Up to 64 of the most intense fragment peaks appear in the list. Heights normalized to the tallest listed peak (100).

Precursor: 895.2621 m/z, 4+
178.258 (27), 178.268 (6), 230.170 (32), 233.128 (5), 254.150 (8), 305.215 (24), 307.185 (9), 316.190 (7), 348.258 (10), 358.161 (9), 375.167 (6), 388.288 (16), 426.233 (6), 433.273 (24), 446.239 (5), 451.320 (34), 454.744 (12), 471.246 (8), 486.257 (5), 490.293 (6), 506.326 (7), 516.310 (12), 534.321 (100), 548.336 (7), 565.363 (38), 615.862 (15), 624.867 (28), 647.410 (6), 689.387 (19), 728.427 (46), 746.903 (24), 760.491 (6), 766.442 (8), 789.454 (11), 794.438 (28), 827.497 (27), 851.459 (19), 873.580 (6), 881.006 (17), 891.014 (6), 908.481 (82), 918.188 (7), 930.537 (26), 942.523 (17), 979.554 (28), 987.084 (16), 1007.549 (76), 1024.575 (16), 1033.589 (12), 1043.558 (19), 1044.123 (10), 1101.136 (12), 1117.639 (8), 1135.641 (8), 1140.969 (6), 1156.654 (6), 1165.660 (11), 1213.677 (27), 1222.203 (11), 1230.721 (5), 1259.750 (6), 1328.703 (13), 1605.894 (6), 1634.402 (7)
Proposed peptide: GATPYGGVK(tmtpro)LEDLIVK(tmtpro)DGLTDVYNK(tmtpro) 99%
Modified residues: a TMTpro tag on K9, a TMTpro tag on K16 and a TMTpro tag on K25 | Elemental formula: C144[13C]21H268N32[15N]6O48 | Matched intensity: 46% | Bonds covered: 15 of 24 | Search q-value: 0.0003 | From protein: Acetyl-CoA acetyltransferase, mitochondrial (Acat1, Q8QZT1) | Position in protein: 163-187 | Taxon: Mus musculus | Observed mass: 3577.019 Da | Stretches of unproven order: G1-K9, L19-T20
Fragment assignments: 728.427 y3 | 565.363 y2 | 451.320 y1 | 624.867 b10++ | 794.438 b13-H2O++ | 1213.677 y8 | 827.497 y4 | 930.537 y11++ | 746.903 b12++ | 305.215 whole tag | 689.387 b11++ | 881.006 y10++ | 942.523 y5 | 987.084 y12++ | 615.862 b10-H2O++ | 1328.703 y9 | 1101.136 y14++ | 1165.660 y15++ | 1222.203 y16++ | 358.161 int(LED) | 1135.641 b9 | 1117.639 b9-H2O | 471.246 int(LEDL) | 548.336 y2-NH3 | 1156.654 y7 | 891.014 p-NH3++++ | 647.410 int(VK(tmtpro)D) | 375.167 int(PYGG) | 1605.894 b13 | 760.491 int(IVK(tmtpro)D) | 1230.721 b10-H2O

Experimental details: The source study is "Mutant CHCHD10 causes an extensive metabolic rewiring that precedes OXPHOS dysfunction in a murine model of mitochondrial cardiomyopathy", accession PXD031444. The sample originates from Mus musculus. Peptides were produced with trypsin as the protease. MS2 spectra: HCD, acquired on Orbitrap Fusion Lumos.